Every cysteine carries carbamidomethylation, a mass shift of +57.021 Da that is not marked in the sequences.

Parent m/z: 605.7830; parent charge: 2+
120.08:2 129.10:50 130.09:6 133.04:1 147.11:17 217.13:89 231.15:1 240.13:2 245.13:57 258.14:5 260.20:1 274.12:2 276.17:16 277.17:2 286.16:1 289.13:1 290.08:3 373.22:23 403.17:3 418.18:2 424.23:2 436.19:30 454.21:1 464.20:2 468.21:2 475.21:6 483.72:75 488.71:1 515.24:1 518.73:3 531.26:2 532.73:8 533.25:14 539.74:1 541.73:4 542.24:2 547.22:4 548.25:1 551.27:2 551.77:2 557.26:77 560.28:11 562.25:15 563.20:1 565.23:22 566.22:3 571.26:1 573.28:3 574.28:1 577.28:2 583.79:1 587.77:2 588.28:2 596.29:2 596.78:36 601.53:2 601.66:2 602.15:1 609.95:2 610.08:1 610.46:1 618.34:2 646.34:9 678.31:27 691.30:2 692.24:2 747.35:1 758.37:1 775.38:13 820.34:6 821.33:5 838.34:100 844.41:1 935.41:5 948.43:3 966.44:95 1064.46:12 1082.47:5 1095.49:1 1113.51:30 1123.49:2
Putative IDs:
1. PFKCLECEK: secure
Molecular formula: C52H83N13O16S2 | Theoretical neutral mass: 1209.5522 Da | Neutral mass: 1209.551 Da | Order taken from the database: none
Matched peaks: [(147.11, "y1"), (436.19, "y3"), (565.23, "y4"), (678.31, "y5"), (838.34, "y6"), (966.44, "y7"), (483.72, "y7^2"), (1113.51, "y8"), (557.26, "y8^2"), (245.13, "b2"), (373.22, "b3"), (533.25, "b4"), (646.34, "b5"), (775.38, "b6"), (935.41, "b7"), (468.21, "b7^2"), (1064.46, "b8"), (532.73, "b8^2"), (129.10, "y1-H2O"), (130.09, "y1-NH3"), (258.14, "y2-H2O"), (418.18, "y3-H2O"), (547.22, "y4-H2O"), (820.34, "y6-H2O"), (821.33, "y6-NH3"), (948.43, "y7-H2O"), (475.21, "y7-NH3^2"), (1095.49, "y8-H2O"), (548.25, "y8-H2O^2"), (515.24, "b4-H2O"), (217.13, "a2"), (618.34, "a5"), (596.78, "p-H2O^2"), (274.12, "internal-CL"), (289.13, "internal-KC"), (290.08, "internal-EC"), (403.17, "internal-CLE"), (531.26, "internal-KCLE"), (563.20, "internal-CLEC"), (120.08, "Imm-F"), (133.04, "Imm-C(cam)")]

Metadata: Fragmentation mode: HCD. Material: synthetic peptides.